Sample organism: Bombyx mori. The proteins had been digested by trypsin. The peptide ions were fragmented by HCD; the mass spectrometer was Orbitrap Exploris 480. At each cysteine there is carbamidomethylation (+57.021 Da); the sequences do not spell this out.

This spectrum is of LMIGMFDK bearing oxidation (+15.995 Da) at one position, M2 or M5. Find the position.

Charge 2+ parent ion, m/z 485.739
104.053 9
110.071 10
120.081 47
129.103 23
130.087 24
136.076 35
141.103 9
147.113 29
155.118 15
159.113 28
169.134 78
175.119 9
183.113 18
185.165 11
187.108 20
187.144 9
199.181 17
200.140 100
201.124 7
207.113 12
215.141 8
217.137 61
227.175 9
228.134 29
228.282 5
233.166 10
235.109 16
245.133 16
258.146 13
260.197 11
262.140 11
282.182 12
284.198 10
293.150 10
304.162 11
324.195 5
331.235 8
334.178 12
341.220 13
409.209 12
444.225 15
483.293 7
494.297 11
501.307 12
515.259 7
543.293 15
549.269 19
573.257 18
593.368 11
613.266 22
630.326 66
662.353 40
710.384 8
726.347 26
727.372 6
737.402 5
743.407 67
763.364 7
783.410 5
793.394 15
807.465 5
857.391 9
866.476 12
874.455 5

M5 fits b2 at 245.133, y5 at 613.266 and y6 at 726.347; the alternative, M2, fails to. Site assignment: M5 (LMIGM[+15.9949]FDK).

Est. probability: 99%
Marked peaks:
m/z 104.053: imm. M
m/z 120.081: imm. F
m/z 129.103: y1-H2O
m/z 130.087: y1-NH3
m/z 147.113: y1
m/z 217.137: a2
m/z 245.133: b2
m/z 262.140: y2
m/z 409.209: y3
m/z 549.269: y5-CH4SO
m/z 613.266: y5
m/z 662.353: y6-CH4SO
m/z 726.347: y6
m/z 793.394: y7-CH4SO
m/z 857.391: y7